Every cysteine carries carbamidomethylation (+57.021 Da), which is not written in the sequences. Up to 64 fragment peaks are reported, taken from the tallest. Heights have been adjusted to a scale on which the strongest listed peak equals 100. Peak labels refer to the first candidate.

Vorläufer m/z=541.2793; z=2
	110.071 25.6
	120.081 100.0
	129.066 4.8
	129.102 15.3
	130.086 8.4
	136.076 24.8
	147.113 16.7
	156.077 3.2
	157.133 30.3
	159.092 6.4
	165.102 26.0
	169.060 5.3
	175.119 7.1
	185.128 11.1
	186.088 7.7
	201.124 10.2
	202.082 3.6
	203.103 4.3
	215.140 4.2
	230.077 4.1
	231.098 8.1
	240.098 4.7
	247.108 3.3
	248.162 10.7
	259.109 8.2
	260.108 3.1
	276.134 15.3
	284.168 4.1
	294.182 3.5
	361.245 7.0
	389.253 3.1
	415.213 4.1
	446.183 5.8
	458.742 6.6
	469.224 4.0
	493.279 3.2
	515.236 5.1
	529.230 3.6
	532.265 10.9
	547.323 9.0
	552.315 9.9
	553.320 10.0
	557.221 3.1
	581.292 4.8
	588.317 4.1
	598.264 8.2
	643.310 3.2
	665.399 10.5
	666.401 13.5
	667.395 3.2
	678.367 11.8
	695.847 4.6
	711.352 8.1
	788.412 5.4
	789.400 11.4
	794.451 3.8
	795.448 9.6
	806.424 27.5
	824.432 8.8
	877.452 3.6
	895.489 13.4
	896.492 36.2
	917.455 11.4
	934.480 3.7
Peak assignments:
ion	m/z
immonium F	120.081
y1-18	129.102
y1-17	130.086
y1	147.113
immonium W	159.092
IT internal	215.140
y2	248.162
b2-17	259.109
QM internal	260.108
b2	276.134
y3	361.245
QMW internal	446.183
y7-18^2+	458.742
y4	547.323
y5	678.367
y6-18	788.412
y6-17	789.400
y6	806.424
y7-17	917.455
y7	934.480
Best match: FQQMWITK
Posterior probability: 99%
PTMs: none
Elemental formula: C51H76N12O12S
Mass error: +1.3 ppm
Share of listed intensity explained: 43%
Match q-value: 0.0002
Protein: Actin, alpha skeletal muscle (Acta1, P68134)
Protein positions: 354-361
Organism: Mus musculus
Precursor neutral mass: 1080.544 Da
Specificity: one end was not made by the enzyme

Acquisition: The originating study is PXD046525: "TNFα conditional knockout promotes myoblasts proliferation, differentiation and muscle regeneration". The biological material was derived from Mus musculus. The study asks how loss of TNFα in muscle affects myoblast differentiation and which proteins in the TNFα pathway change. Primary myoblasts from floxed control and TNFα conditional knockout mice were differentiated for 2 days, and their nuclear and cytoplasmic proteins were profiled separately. Recorded for this sample: material: primary myoblasts; genotype: floxed control (Tnf flox); time: 2 days differentiation; extract: cytoplasmic protein fraction. Digestion enzyme: trypsin. These are HCD spectra acquired on Orbitrap Exploris 480.